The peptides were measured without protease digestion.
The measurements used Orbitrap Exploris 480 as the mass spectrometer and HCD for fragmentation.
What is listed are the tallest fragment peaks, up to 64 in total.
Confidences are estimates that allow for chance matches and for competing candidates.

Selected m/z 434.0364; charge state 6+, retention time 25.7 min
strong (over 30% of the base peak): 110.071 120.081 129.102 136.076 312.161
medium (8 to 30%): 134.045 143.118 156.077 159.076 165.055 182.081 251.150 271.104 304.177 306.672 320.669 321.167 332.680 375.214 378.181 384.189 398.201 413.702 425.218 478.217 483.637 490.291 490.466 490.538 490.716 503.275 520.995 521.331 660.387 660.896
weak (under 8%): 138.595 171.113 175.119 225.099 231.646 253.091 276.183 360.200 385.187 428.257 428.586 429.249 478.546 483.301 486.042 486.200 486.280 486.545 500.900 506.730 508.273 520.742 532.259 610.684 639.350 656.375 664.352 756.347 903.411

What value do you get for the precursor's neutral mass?
Taking the proton mass 1.00728 off the m/z and then multiplying by 6 gives 2598.175 Da.

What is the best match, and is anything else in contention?
RFAAGHDAEGSHSHVHFDEKLHD [99%]

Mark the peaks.
110.071 H immonium | 120.081 F immonium | 134.045 y_1 | 225.099 int SH | 251.150 int LH | 253.091 y_2-18 | 271.104 y_2 | 276.183 a_2 | 304.177 b_2 | 312.161 b_6-17^2 | 320.669 b_6^2 | 321.167 y_5^2 | 375.214 b_3 | 378.181 b_7^2 | 384.189 y_3 | 413.702 b_8^2 | 478.217 b_9^2 | 500.900 y_12^3 | 503.275 b_5 | 506.730 b_10^2 | 520.742 y_8^2 | 756.347 y_6 | 903.411 y_7

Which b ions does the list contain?
b2, b3, b5, b6, b7, b8, b9 and b10.

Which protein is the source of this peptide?
Adipose-secreted signaling protein (ADISSP, Q9GZN8, Homo sapiens), residues 16 to 38.

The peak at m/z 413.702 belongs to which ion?
m/z 413.702 corresponds to b_8^2, i.e. the first 8 residues (RFAAGHDA), charge 2+.